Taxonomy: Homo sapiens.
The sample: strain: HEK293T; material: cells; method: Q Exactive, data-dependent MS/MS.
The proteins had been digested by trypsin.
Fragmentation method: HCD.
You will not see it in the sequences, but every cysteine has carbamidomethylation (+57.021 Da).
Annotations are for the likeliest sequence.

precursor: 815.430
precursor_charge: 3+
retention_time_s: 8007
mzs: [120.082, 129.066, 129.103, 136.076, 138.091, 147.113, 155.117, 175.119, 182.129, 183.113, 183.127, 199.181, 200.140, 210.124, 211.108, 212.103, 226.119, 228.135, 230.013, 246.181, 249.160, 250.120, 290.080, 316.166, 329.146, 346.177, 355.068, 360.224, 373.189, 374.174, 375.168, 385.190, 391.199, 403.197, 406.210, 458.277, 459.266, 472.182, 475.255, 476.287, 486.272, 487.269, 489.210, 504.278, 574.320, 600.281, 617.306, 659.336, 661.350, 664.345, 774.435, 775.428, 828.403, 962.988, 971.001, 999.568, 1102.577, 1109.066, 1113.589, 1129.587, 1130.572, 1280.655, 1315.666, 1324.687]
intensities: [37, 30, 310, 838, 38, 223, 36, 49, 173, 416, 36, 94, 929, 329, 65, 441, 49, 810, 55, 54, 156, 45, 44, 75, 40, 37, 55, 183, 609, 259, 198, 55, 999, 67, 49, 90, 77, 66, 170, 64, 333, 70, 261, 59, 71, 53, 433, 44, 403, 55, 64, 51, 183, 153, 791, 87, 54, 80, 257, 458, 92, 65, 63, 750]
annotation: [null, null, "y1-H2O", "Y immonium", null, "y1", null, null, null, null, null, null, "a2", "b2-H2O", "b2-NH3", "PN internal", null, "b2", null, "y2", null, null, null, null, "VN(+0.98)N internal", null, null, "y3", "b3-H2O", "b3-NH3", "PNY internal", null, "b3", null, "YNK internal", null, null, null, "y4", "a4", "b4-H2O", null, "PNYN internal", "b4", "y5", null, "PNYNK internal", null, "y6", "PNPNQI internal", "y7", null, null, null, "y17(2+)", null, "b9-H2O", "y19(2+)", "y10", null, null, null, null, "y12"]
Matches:
* QVYIPNYNKPNPNQISVN(+0.98)NVK (confidence 0.90)
Mods: deamidation on N18; Elemental formula: C109H170N30O34; Source protein: Metastasis-associated protein MTA1 (MTA1, Q13330); Protein's organism: Homo sapiens; Measured neutral mass: 2443.268 Da